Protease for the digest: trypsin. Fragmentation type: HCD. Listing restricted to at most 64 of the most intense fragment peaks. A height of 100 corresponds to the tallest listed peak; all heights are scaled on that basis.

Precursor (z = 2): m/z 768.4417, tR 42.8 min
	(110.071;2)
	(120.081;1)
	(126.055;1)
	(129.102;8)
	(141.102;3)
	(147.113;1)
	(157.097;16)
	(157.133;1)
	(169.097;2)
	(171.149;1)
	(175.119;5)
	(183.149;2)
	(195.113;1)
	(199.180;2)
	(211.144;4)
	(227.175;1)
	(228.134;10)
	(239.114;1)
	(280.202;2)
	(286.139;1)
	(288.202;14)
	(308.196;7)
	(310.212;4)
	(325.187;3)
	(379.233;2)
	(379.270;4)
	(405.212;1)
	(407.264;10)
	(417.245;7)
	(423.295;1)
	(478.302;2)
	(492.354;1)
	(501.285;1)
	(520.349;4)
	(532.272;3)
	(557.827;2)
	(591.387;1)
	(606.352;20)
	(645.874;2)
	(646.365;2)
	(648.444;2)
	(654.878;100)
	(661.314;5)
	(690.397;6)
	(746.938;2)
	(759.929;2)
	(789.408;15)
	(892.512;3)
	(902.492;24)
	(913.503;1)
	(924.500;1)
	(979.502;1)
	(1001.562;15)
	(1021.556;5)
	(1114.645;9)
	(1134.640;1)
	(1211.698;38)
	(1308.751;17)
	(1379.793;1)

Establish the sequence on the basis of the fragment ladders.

The precursor is at m/z 768.4417, its charge is 2+, and its neutral mass is 1534.869 Da.

We read the y series from the C-terminus, starting from water plus a proton (19.018):
y1 175.119: +156.101 = R
y2 288.202: +113.083 = L/I
y3 417.245: +129.043 = E
y4 532.272: +115.027 = D
y5 661.314: +129.042 = E
y6 789.408: +128.094 = K
y7 902.492: +113.084 = L/I
y8 1001.562: +99.070 = V
y9 1114.645: +113.083 = L/I
y10 1211.698: +97.053 = P
y11 1308.751: +97.053 = P
y12 1379.793: +71.042 = A
Gap from the last y ion to MH+: 156.08 = a gap that fits R, or G + V (order open)

Here is the b series, read from the N-terminus and starting from a proton (1.007):
b? 157.097: +156.090 = a gap that fits R, or G + V (order open)
b? 228.134: +71.037 = A
b? 325.187: +97.053 = P

The steps fix [156.090]APPLVLKEDELR, where a mass stands for residues that they leave open. Mass does not tell L from I, so L stands for either.

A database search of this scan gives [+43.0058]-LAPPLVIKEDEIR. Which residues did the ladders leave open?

156.090 Da is [+43.0058]-L, whose residues add up to 156.090.
The peptide's calculated mass is 1534.872 Da.

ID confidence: 0.85
Ion assignments: 129.102: a1 | 141.102: internal AP-CO | 157.097: b1 | 169.097: internal AP | 175.119: y1 | 183.149: internal PL-CO | 195.113: internal PP | 211.144: internal PL | 228.134: b2 | 288.202: y2 | 308.196: internal PPL | 310.212: internal PLV | 325.187: b3 | 379.233: internal APPL | 407.264: internal PPLV | 417.245: y3 | 423.295: internal PLVI | 501.285: y8²⁺ | 520.349: internal PPLVI | 532.272: y4 | 557.827: y9²⁺ | 606.352: y10²⁺ | 645.874: y11-H2O²⁺ | 646.365: y11-NH3²⁺ | 648.444: internal PPLVIK | 654.878: y11²⁺ | 661.314: y5 | 690.397: y12²⁺ | 759.929: prec-NH3²⁺ | 789.408: y6 | 902.492: y7 | 1001.562: y8 | 1114.645: y9 | 1211.698: y10 | 1308.751: y11 | 1379.793: y12